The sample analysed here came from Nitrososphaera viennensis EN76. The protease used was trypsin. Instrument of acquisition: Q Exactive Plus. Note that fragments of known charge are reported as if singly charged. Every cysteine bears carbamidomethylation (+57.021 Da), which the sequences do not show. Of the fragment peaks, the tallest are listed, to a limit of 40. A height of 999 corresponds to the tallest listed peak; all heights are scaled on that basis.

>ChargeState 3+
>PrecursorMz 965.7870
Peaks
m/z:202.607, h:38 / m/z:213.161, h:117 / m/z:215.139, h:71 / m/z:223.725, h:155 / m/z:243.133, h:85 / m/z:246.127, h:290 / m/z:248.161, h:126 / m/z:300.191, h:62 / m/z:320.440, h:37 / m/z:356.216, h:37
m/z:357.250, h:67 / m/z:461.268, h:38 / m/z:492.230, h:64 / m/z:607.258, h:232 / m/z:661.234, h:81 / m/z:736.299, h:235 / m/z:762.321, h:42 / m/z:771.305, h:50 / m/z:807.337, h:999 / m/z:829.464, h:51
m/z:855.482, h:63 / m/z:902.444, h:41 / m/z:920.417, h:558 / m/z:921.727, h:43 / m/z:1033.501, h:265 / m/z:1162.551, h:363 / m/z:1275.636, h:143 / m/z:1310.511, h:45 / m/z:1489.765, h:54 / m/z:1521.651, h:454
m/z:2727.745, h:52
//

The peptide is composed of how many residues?
It contains 26 residues.

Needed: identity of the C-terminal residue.
Lysine, written K.

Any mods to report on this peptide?
No modifications to list.

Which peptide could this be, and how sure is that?
1. VISMGNKVDMDESDVLELLAEDEDTK, 0.99

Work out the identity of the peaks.
807.34 → y7
920.42 → y8
1521.65 → b14
1162.55 → y10
1033.50 → y9
736.30 → y6
607.26 → y5
1275.64 → y11
248.16 → y2
213.16 → b2
243.13 → internal-LE
215.14 → internal-LE-CO
492.23 → y4
300.19 → b3
829.46 → b8
356.22 → internal-LEL

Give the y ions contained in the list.
y2, y4, y5, y6, y7, y8, y9, y10 and y11.

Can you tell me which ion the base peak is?
Peak m/z 807.337 -> y7: the last 7 residues (AEDEDTK), charge 1+.